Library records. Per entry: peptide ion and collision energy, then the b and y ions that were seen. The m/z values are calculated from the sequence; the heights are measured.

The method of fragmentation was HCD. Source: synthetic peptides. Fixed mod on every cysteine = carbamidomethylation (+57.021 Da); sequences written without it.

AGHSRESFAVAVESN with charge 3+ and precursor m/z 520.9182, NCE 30
[133.061,4599] y1
[220.093,3200] y2
[266.125,100] b3
[349.135,200] y3
[363.170,100] b7++
[436.704,800] b8++
[472.223,6098] b9++
[521.757,7797] b10++
[557.275,9999] b11++
[606.810,1200] b12++
[671.331,600] b13++
[725.333,100] b7
[872.401,300] b8
[943.438,1300] b9
[1042.506,900] b10
[1113.544,1300] b11
[1212.612,100] b12

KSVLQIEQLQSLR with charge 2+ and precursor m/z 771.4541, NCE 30
[175.119,2700] y1
[216.134,1200] b2
[288.203,400] y2
[315.203,1899] b3
[375.235,1600] y3
[428.287,2500] b4
[503.294,1999] y4
[556.345,1200] b5
[614.356,300] y10++
[616.378,1600] y5
[669.429,2099] b6
[744.436,3300] y6
[798.472,500] b7
[873.479,9599] y7
[926.531,400] b8
[986.563,8598] y8
[1039.615,900] b9
[1114.621,9999] y9
[1167.673,400] b10
[1227.706,6498] y10
[1326.774,2199] y11
[1413.806,3200] y12

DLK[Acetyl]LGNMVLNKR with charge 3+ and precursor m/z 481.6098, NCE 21
[229.118,1100] b2
[399.224,1999] b3
[417.257,200] y3
[437.750,200] y7++
[466.261,3501] y8++
[512.308,200] b4
[522.803,7900] y9++
[530.341,500] y4
[607.856,9999] y10++
[629.409,200] y5
[814.413,200] b7
[931.514,200] y8

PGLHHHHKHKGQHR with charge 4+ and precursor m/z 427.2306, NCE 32
[155.081,1400] b2
[175.119,3401] y1
[249.133,600] y4++
[268.166,300] b3
[271.645,200] b5++
[312.178,1000] y2
[313.180,1899] y5++
[340.175,500] b6++
[343.193,1600] y8+++
[381.710,4299] y6++
[388.880,2700] y9+++
[403.888,1300] b10+++
[405.224,1700] b4
[408.704,200] b7++
[422.895,400] b11+++
[434.566,2400] y10+++
[440.236,800] y3
[445.757,1999] y7++
[472.752,1000] b8++
[480.252,3999] y11+++
[497.258,7099] y4
[511.268,700] b13+++
[514.286,5297] y8++
[517.947,1100] y12+++
[536.954,9999] y13+++
[541.281,200] b9++
[542.283,1800] b5
[582.816,3300] y9++
[605.329,200] b10++
[625.353,3300] y5
[633.839,400] b11++
[651.345,3601] y10++
[679.342,800] b6
[719.875,800] y11++
[762.412,2500] y6
[804.928,300] y13++
[816.401,300] b7
[890.507,800] y7
[944.496,200] b8
[1027.566,400] y8

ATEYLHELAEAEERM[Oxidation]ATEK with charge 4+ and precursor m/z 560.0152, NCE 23
[147.113,100] y1
[173.092,1899] b2
[440.713,300] y7++
[540.753,400] y9++
[553.926,500] y14+++
[591.621,600] y15+++
[605.274,300] y10++
[640.793,600] y11++
[645.975,2300] y16+++
[688.990,9999] y17+++
[697.335,300] y12++
[722.672,3100] y18+++
[761.856,300] y13++
[830.386,200] y14++
[886.928,100] y15++

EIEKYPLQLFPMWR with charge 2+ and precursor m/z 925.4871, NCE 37
[175.119,1200] y1
[243.134,1100] b2
[361.198,200] y2
[372.177,500] b3
[589.292,1899] y4
[663.335,900] b5
[736.360,1200] y5
[849.444,1200] y6
[977.503,900] y7
[1090.587,800] y8
[1187.639,9999] y9
[1350.703,2300] y10
[1478.798,500] y11

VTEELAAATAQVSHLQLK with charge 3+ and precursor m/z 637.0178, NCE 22
[201.123,2300] b2
[330.166,200] b3
[459.209,600] b4
[512.301,100] y9++
[562.825,500] y10++
[572.293,500] b5
[598.343,1200] y11++
[633.862,2500] y12++
[643.330,300] b6
[669.380,4699] y13++
[725.430,200] y6
[725.922,2400] y14++
[790.444,3401] y15++
[824.499,100] y7
[854.965,9999] y16++
[905.489,3501] y17++
[1124.642,100] y10